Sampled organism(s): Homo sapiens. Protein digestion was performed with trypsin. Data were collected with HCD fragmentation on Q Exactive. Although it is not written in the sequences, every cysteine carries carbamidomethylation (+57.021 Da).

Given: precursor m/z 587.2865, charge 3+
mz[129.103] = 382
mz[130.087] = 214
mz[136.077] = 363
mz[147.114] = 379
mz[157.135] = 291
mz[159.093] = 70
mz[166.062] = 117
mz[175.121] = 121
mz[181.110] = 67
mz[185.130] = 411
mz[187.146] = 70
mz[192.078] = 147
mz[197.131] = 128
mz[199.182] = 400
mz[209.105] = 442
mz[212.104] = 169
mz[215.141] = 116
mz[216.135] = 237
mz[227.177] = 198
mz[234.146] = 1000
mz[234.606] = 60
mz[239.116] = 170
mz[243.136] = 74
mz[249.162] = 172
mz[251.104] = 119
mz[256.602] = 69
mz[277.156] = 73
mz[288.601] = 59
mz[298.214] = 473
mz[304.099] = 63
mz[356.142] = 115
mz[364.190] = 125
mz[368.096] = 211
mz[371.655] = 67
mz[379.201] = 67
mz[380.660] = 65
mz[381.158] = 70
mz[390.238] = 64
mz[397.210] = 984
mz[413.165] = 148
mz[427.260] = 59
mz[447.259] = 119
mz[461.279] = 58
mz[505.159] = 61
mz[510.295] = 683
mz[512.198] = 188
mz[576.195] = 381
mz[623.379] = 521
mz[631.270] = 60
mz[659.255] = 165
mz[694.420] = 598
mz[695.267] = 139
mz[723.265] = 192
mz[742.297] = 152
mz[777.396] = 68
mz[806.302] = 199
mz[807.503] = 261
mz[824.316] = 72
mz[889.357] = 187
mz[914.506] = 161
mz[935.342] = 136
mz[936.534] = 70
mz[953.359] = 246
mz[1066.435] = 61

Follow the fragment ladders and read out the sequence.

Neutral precursor mass: 1758.838 Da, from m/z 587.2865 at charge 3+.

y ladder, read from the C-terminal end, beginning with water plus a proton (19.018):
y1 147.114: +128.096 = K
y2 234.146: +87.032 = S
y3 397.210: +163.064 = Y
y4 510.295: +113.085 = L/I
y5 623.379: +113.084 = L/I
y6 694.420: +71.041 = A
y7 807.503: +113.083 = L/I
Beyond the last y ion, up to the whole peptide (MH+): 952.34 = a gap, left open

b ladder (N-terminus first), start = proton (1.007):
b2 209.105: +208.098 = a gap that may be A + H (this step gives no order)
b3 356.142: +147.037 = M(+15.99)
b4 413.165: +57.023 = G
b5 576.195: +163.030 = M(+31.99)
b6 723.265: +147.070 = F
b7 824.316: +101.051 = T
b8 953.359: +129.043 = E
b9 1066.435: +113.076 = L/I

Sequence with mass gaps: [gap 208.098]M[Oxidation]GM[Dioxidation]FTELALLYSK. I and L are not distinguished.

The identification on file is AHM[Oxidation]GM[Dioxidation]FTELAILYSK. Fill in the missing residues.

Gap 208.098 -> AH (208.096)
Peptide mass: 1758.832 Da (calculated).

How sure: 0.90
Ions assigned: [(234.15, "y2"), (397.21, "y3"), (510.30, "y4"), (694.42, "y6"), (623.38, "y5"), (298.21, "int. LAI"), (209.11, "b2"), (185.13, "int. LA"), (199.18, "int. IL-CO"), (129.10, "y1-H2O"), (576.20, "b5"), (147.11, "y1"), (136.08, "Y immonium"), (157.14, "int. LA-CO"), (807.50, "y7"), (953.36, "b8"), (216.14, "y2-H2O"), (130.09, "y1-NH3"), (368.10, "int. M[Oxidation]GM[Dioxidation]"), (806.30, "b7-H2O"), (227.18, "int. IL"), (723.27, "b6"), (512.20, "b5-CH4SO"), (889.36, "b8-CH4SO"), (249.16, "int. LY-CO"), (413.17, "b4"), (695.27, "a6"), (935.34, "b8-H2O"), (364.19, "int. LYS"), (251.10, "int. YS"), (215.14, "int. EL-CO"), (356.14, "b3"), (243.14, "int. EL"), (277.16, "int. LY"), (824.32, "b7"), (181.11, "a2"), (379.20, "y3-H2O"), (505.16, "int. HM[Oxidation]GM[Dioxidation]"), (1066.44, "b9"), (288.60, "b5²⁺"), (427.26, "int. ELAI"), (461.28, "int. AILY")]